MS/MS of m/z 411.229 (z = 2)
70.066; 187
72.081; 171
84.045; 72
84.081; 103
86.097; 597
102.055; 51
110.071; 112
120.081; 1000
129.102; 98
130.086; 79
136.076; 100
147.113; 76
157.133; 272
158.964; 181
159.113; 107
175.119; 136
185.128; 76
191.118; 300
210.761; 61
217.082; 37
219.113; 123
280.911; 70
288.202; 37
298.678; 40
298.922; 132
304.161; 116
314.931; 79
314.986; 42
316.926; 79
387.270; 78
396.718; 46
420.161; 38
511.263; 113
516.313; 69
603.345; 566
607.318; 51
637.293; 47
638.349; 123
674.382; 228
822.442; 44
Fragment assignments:
Imm-V	72.081
Imm-E-H2O	84.045
Imm-L/I	86.097
Imm-E	102.055
Imm-F	120.081
y1	175.119
a2	191.118
int SE	217.082
b2	219.113
y2	288.202
y3	387.270
y4	516.313
y5	603.345
y6	674.382
Best candidate: FASEVLR, high, 99%
Calculated mass: 820.4443 Da
Bond coverage: 6 of 6
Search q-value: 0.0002
Source protein: Small ribosomal subunit protein uS8 (rps8p, A0A060HD85)
Location: 33-39
Species: Nitrososphaera viennensis

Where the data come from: Sample organism: Nitrososphaera viennensis EN76. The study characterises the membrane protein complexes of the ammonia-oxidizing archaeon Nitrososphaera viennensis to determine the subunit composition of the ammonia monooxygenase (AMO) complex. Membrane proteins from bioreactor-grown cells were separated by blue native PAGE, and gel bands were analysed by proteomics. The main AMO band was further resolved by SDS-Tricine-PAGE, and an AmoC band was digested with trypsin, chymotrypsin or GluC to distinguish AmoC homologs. Sample conditions: strain: EN76; material: membrane fraction; medium: freshwater medium with ammonium chloride and pyruvate; setting: continuous bioreactor culture; extract: n-dodecyl-beta-D-maltoside solubilised membrane proteins, gel bands. Enzyme used for proteolysis: trypsin. Acquired on Q Exactive HF. Charge deconvolution was applied to those fragments whose charge was readable.